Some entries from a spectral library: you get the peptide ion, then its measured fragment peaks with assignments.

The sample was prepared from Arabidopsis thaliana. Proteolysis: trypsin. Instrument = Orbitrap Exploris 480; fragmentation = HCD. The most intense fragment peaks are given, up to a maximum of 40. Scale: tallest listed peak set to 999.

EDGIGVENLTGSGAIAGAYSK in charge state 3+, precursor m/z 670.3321
129.103 464 y1-H2O+
136.076 144 imm(Y)
143.118 119
147.113 133 y1+
157.098 157 internal GV
227.067 178 b2-H2O+
234.146 291 y2+
244.094 130 internal EN
284.089 85 b3-H2O+
302.099 226 b3+
316.131 114
351.167 218
369.178 350
387.188 129
397.173 148 b4-H2O+
397.210 231 y3+
454.195 184 b5-H2O+
468.246 138 y4+
513.269 97
525.268 722 y5+
553.262 120 b6-H2O+
567.263 152
571.273 124 b6+
596.305 999 y6+
614.843 133
624.778 167
681.321 85
700.316 90 b7+
709.390 430 y7+
780.430 156 y8+
812.841 102
814.359 175 b8+
837.449 291 y9+
884.868 132
909.434 108 b9-H2O+
924.482 182 y10+
927.445 95 b9+
928.379 394
981.503 597 y11+
1082.551 327 y12+
Confidence: confident, 99%

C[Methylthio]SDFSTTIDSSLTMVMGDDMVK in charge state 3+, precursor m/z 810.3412
120.081 261 imm(F)
122.010 141 a1+
129.103 173 y1-H2O+
147.113 190 y1+
157.098 73
159.092 75
187.145 104
203.122 140 internal MV-CO
205.101 131 internal TM-CO
209.042 99 a2+
227.284 168
227.301 482
231.117 91 internal MV
233.097 142 internal TM
235.109 140 internal FS
237.037 114 b2+
246.182 100 y2+
288.084 110 internal GDD
334.054 233 b3-H2O+
352.065 325 b3+
377.224 130 y3+
419.124 215 internal MGDD
471.137 106 a4+
492.250 135 y4+
499.132 99 b4+
518.194 79
599.310 77
607.280 108 y5+
649.232 104
664.299 885 y6+
734.229 82
745.426 86
752.242 123
770.252 117 b7-H2O+
795.340 999 y7+
865.325 105
883.336 99 b8-H2O+
894.408 766 y8+
1025.453 400 y9+
1126.496 523 y10+
Confidence: confident, 99%

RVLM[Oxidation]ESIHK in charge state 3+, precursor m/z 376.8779
129.103 219 y1-H2O+
130.087 164 y1-NH3+
147.113 144 y1+
156.077 144
159.113 88
227.296 51
228.183 152 a2+
235.166 42
242.648 51 y4++
251.151 83 internal IH
256.178 461 b2+
258.653 76 b4++
266.162 197 y2-H2O+
277.177 107
284.173 308 y2+
291.175 92
298.164 43 y5-H2O++
334.691 50
338.183 84 internal SIH
341.267 206 a3+
343.539 111
349.543 350
355.546 268 precursor-CH4SO+++
369.262 999 b3+
397.257 94 y3+
452.299 123 b4-CH4SO+
467.226 77 internal ESIH
468.768 110
484.289 215 y4+
516.297 170 b4+
577.311 40
595.322 127 y5-H2O+
613.332 197 y5+
645.342 63 b5+
668.374 76 b6-CH4SO+
696.369 39 y6-CH4SO+
753.464 89
760.368 40 y6+
781.460 92 b7-CH4SO+
845.458 45 b7+
Confidence: confident, 99%

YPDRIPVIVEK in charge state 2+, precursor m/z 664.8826
129.103 460 y1-H2O+
130.066 116
130.087 303 y1-NH3+
136.076 513 imm(Y)
147.113 678 y1+
159.092 136
175.120 93
186.088 110
227.302 87
240.135 143
246.157 72
258.146 500 y2-H2O+
276.156 403 y2+
371.698 98 b6++
375.225 318 y3+
396.244 80
407.234 91
421.233 246 b7++
477.312 106 y8++
477.775 234 b8++
488.310 111 y4+
532.251 117 b4+
560.280 396
583.353 119 y10++
645.338 154 b5+
656.373 80 precursor-NH3++
659.349 192
684.432 100 y6+
692.300 73
791.479 79
813.463 149 a7+
822.412 107
841.459 750 b7+
926.548 344 a8+
954.543 999 b8+
1025.618 380 a9+
1053.611 562 b9+
1154.658 162 a10+
1182.654 442 b10+
1200.678 74
Confidence: confident, 98%

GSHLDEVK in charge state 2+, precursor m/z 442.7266
129.103 746 y1-H2O+
130.087 763 y1-NH3+
145.061 60 b2+
147.113 999 y1+
223.156 85 internal HL-CO
225.099 109 internal SH
228.171 73 y2-H2O+
229.119 94 internal LD
234.099 87
245.077 78 internal DE
246.099 267
246.182 684 y2+
251.151 145 internal HL
264.110 232 b3-H2O+
282.120 535 b3+
348.167 61
357.214 120 y3-H2O+
358.162 169 internal LDE
366.178 119 internal HLD
367.209 80 a4+
370.701 652 y6++
375.224 83 y3+
395.205 163 b4+
410.205 112
414.218 137 y7++
425.210 107
433.723 87 precursor-H2O++
490.252 279 y4+
492.221 93 b5-H2O+
495.221 278 internal HLDE
510.232 370 b5+
566.296 61
594.291 115
603.336 553 y5+
611.280 137 a6+
621.264 160 b6-H2O+
639.275 596 b6+
710.347 74 a7+
738.344 102 b7+
740.396 126 y6+
Confidence: confident, 99%